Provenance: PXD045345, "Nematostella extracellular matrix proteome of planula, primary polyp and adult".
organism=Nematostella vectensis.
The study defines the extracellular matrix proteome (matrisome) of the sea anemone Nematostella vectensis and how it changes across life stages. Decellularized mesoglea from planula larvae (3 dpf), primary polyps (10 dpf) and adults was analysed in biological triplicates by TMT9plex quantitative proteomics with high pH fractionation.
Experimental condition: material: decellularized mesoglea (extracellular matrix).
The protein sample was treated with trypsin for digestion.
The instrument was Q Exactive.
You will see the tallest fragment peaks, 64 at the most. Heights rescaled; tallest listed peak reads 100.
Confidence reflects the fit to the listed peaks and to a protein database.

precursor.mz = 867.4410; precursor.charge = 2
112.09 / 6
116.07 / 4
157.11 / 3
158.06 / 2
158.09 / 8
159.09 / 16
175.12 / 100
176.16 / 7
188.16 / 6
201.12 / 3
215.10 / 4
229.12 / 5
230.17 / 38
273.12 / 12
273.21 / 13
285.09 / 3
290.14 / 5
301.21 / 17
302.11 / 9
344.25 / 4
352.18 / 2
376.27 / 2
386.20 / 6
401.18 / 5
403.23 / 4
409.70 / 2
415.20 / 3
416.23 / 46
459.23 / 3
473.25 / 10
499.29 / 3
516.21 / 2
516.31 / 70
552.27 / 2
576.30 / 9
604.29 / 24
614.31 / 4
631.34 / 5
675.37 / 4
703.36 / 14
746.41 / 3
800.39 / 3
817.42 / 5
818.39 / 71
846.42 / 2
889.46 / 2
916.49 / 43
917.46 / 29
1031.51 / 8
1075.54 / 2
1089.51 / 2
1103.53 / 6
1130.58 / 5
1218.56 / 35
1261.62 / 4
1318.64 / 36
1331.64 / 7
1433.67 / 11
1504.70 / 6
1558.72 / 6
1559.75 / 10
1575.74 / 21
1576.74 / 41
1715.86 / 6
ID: (+229.16)-ADGMVDVWDLLDR
Reliability: 99%
Formula: C73[13C]4H121N18[15N]O24S | Share of listed intensity explained: 85% | Cleavages seen: 12 of 12 | Protein match: WD repeat-containing protein 63 (NEMVEDRAFT_v1g221510, A7T2S2) | Species: Nematostella vectensis | Observed mass: 1732.867 Da | Stretches of unproven order: none
Interpreted peaks:
112.09 / 6 [imm. R-NH3]
116.07 / 4 [unassigned]
157.11 / 3 [y1-H2O]
158.06 / 2 [unassigned]
158.09 / 8 [y1-NH3]
159.09 / 16 [imm. W]
175.12 / 100 [y1]
176.16 / 7 [unassigned]
188.16 / 6 [unassigned]
201.12 / 3 [int(DL-CO)]
215.10 / 4 [int(VD)]
229.12 / 5 [int(DL)]
230.17 / 38 [intact tag]
273.12 / 12 [y2-NH3]
273.21 / 13 [a1]
285.09 / 3 [unassigned]
290.14 / 5 [y2]
301.21 / 17 [b1]
302.11 / 9 [int(WD)]
344.25 / 4 [unassigned]
352.18 / 2 [unassigned]
376.27 / 2 [unassigned]
386.20 / 6 [y3-NH3]
401.18 / 5 [int(DVW)]
403.23 / 4 [y3]
409.70 / 2 [unassigned]
415.20 / 3 [int(WDL)]
416.23 / 46 [b2]
459.23 / 3 [unassigned]
473.25 / 10 [b3]
499.29 / 3 [y4-NH3]
516.21 / 2 [int(DVWD)]
516.31 / 70 [y4]
552.27 / 2 [unassigned]
576.30 / 9 [a4]
604.29 / 24 [b4]
614.31 / 4 [y5-NH3]
631.34 / 5 [y5]
675.37 / 4 [a5]
703.36 / 14 [b5]
746.41 / 3 [unassigned]
800.39 / 3 [unassigned]
817.42 / 5 [y6]
818.39 / 71 [b6]
846.42 / 2 [unassigned]
889.46 / 2 [a7]
916.49 / 43 [y7]
917.46 / 29 [b7]
1031.51 / 8 [y8]
1075.54 / 2 [a8]
1089.51 / 2 [unassigned]
1103.53 / 6 [b8]
1130.58 / 5 [y9]
1218.56 / 35 [b9]
1261.62 / 4 [y10]
1318.64 / 36 [y11]
1331.64 / 7 [b10]
1433.67 / 11 [y12]
1504.70 / 6 [unassigned]
1558.72 / 6 [unassigned]
1559.75 / 10 [b12]
1575.74 / 21 [unassigned]
1576.74 / 41 [unassigned]
1715.86 / 6 [unassigned]